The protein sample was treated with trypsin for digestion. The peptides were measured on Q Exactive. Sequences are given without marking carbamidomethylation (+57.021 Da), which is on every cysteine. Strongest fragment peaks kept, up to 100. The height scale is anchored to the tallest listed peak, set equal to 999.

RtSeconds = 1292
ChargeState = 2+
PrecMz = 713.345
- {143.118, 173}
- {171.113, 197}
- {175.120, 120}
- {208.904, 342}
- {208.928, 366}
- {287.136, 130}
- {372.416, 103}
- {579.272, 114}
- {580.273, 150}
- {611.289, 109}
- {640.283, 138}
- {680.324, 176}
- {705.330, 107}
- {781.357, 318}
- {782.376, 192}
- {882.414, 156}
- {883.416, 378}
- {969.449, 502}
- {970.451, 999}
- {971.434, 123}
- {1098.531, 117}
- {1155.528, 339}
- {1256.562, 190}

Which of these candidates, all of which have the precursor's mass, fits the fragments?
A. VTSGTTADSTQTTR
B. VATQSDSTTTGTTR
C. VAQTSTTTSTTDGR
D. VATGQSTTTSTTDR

Candidate D.

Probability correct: 99%
Assignments:
- a2, 143.118
- b2, 171.113
- y1, 175.120
- TGQ internal, 287.136
- y5, 579.272
- y6, 680.324
- y7, 781.357
- y8, 882.414
- y9, 969.449